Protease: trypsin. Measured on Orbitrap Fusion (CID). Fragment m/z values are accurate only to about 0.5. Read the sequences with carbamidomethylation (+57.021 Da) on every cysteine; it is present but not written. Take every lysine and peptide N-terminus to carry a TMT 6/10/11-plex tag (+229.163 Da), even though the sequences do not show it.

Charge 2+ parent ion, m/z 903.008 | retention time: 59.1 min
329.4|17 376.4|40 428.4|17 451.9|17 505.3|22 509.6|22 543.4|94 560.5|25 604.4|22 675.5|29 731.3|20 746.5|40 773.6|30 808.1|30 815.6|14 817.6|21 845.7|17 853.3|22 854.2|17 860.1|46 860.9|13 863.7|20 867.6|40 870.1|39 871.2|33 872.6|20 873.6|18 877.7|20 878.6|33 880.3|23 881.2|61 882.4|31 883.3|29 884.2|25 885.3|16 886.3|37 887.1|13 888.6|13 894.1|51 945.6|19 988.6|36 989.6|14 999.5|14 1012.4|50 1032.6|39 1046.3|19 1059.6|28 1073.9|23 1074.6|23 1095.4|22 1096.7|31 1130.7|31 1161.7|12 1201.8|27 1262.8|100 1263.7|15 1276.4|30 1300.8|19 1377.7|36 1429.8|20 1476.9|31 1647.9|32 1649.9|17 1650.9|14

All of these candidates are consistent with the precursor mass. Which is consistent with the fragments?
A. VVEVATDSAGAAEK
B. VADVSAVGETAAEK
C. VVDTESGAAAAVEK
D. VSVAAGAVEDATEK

Pick C, VVDTESGAAAAVEK. Compare the matched b and y ions: 8 for A, 8 for B, 24 for C and 7 for D.

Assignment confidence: 99%
Ions assigned: 329.4 (b1), 376.4 (y1), 428.4 (b2), 505.3 (y2), 543.4 (b3), 604.4 (y3), 675.5 (y4), 746.5 (y5), 773.6 (b5), 817.6 (y6), 888.6 (y7), 894.1 (parent-H2O²⁺), 945.6 (y8), 988.6 (b8), 989.6 (b8 iso1), 1032.6 (y9), 1059.6 (b9), 1130.7 (b10), 1161.7 (y10), 1201.8 (b11), 1262.8 (y11), 1263.7 (y11 iso1), 1300.8 (b12), 1377.7 (y12), 1429.8 (b13), 1476.9 (y13)